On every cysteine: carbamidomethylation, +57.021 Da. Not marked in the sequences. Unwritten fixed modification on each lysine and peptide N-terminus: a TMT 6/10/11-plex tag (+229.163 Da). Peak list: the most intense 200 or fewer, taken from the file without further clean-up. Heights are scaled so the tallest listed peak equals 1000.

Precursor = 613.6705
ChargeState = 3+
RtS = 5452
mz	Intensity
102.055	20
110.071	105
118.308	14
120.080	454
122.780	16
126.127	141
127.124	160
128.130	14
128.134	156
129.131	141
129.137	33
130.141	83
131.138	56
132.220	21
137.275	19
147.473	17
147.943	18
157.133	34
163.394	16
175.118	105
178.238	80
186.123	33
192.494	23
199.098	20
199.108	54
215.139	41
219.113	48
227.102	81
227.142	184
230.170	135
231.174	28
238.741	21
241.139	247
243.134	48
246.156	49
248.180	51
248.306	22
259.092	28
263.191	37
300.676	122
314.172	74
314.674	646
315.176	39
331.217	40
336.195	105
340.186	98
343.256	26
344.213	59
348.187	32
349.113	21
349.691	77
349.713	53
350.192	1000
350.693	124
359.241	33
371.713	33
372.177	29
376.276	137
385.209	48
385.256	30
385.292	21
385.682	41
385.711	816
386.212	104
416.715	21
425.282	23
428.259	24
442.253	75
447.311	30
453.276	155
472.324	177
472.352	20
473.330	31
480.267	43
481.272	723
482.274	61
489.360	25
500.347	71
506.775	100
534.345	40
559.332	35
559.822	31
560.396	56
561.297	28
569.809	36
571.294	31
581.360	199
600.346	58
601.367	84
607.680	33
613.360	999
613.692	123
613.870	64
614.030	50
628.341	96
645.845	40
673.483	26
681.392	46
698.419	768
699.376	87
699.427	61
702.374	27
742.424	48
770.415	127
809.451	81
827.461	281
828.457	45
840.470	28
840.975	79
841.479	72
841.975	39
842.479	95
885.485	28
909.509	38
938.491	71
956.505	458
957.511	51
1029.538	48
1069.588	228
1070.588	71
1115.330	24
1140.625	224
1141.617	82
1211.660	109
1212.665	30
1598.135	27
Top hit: GGHFAALEEPELLAR
Match confidence: 99%
Could also be: none found
Modifications: only the fixed ones
Formula: C80[13C]4H132N21[15N]O24
Matched intensity: 71%
Bonds covered: 13 of 14
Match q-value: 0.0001
Precursor neutral mass: 1837.990 Da
Order not shown by the fragments: G1-G2
Peaks accounted for:
m/z 175.118: y1
m/z 246.156: y2
m/z 359.241: y3
m/z 472.324: y4
m/z 601.367: y5
m/z 698.419: y6
m/z 349.713: y6++
m/z 827.461: y7
m/z 956.505: y8
m/z 1069.588: y9
m/z 1140.625: y10
m/z 1211.660: y11
m/z 344.213: b2
m/z 481.272: b3
m/z 241.139: b3++
m/z 628.341: b4
m/z 314.674: b4++
m/z 699.376: b5
m/z 350.192: b5++
m/z 770.415: b6
m/z 385.711: b6++
m/z 442.253: b7++
m/z 506.775: b8++
m/z 571.294: b9++
m/z 681.392: y6-NH3
m/z 809.451: y7-H2O
m/z 938.491: y8-H2O
m/z 453.276: a3
m/z 600.346: a4
m/z 742.424: a6
m/z 199.108: internal EP-CO
m/z 215.139: internal LE-CO
m/z 219.113: internal FA
m/z 227.102: internal EP
m/z 243.134: internal LE
m/z 259.092: internal EE
m/z 314.172: internal ALE
m/z 340.186: internal PEL
m/z 372.177: internal LEE
m/z 385.209: internal AALE
m/z 102.055: imm(E)
m/z 110.071: imm(H)
m/z 120.080: imm(F)
m/z 230.170: intact tag
m/z 126.127: reporter
m/z 127.124: reporter
m/z 128.130: reporter
m/z 128.134: reporter
m/z 129.131: reporter
m/z 129.137: reporter
m/z 130.141: reporter
m/z 131.138: reporter
m/z 231.174: intact tag M+1
m/z 315.176: b4++ M+1
m/z 350.693: b5++ M+1
m/z 386.212: b6++ M+1
m/z 473.330: y4 M+1
m/z 482.274: b3 M+1
m/z 699.427: y6 M+1
m/z 828.457: y7 M+1
m/z 957.511: y8 M+1
m/z 1070.588: y9 M+1
m/z 1212.665: y11 M+1

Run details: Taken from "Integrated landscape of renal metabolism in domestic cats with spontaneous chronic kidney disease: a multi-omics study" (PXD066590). The origin of the sample is Felis catus. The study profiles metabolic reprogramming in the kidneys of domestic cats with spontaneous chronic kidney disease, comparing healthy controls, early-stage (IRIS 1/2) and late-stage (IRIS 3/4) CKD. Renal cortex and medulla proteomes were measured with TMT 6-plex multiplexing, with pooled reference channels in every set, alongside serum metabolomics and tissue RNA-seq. Enzymatic digestion was performed using trypsin. The measurements were made on Orbitrap Fusion Lumos.